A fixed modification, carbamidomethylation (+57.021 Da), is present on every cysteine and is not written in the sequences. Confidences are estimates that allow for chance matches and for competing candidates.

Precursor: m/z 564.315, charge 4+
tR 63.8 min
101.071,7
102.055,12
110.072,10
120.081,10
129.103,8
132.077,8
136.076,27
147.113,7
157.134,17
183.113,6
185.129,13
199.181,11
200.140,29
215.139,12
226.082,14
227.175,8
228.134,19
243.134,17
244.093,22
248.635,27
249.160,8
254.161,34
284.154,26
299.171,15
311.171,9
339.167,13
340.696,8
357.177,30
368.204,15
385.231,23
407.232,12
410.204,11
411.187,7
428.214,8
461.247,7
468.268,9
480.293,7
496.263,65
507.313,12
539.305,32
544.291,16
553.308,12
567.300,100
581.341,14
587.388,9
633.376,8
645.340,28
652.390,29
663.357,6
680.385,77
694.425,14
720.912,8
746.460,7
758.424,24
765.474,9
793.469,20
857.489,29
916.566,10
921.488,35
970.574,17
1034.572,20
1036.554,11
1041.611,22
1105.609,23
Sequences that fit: {"RPNQALLENIALYLTHM[Oxidation]LK": "very high, 99%"}
Calculated mass: 2253.2304 Da | Intensity explained: 89% | Backbone bonds with an ion: 15 of 18 | Protein match: Cysteine--tRNA ligase, cytoplasmic (CARS1, P49589) | Location: 538-556 | Taxon: Homo sapiens | Precursor neutral mass: 2253.231 Da
Ion assignments:
mz,ion
567.300,b(5)
680.385,b(6)
496.263,b(4)
921.488,y(7)
254.161,b(2)
539.305,a(5)
357.177,int(LEN)
652.390,a(6)
200.140,int(NI-28)
857.489,y(7)-64
645.340,y(5)
136.076,imm Y
248.635,b(4)^2
284.154,b(5)^2
758.424,y(6)
1105.609,y(9)
244.093,int(EN)
1041.611,y(9)-64
1034.572,y(8)
793.469,b(7)
228.134,int(NI)
243.134,int(LE)
970.574,y(8)-64
157.134,int(AL-28)
544.291,y(4)
299.171,int(NIA)
368.204,b(3)
581.341,y(5)-64
226.082,int(EN-18)
694.425,y(6)-64
185.129,int(AL)
339.167,int(LEN-18)
102.055,imm E
553.308,y(9)^2
407.232,y(3)
215.139,int(LT)
1036.554,b(9)
199.181,int(LL-28)
110.072,imm H
765.474,a(7)
468.268,a(4)
340.696,b(6)^2
227.175,int(LL)
428.214,int(ENIA)
129.103,y(1)-18
147.113,y(1)
101.071,imm Q
461.247,y(7)^2
480.293,y(4)-64
663.357,b(6)-17

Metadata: Organism of origin: Homo sapiens. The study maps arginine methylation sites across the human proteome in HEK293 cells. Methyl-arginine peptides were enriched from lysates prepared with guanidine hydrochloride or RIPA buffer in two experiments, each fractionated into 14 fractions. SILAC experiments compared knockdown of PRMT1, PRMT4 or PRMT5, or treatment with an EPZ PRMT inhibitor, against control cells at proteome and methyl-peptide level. Protease used: trypsin. These are HCD spectra.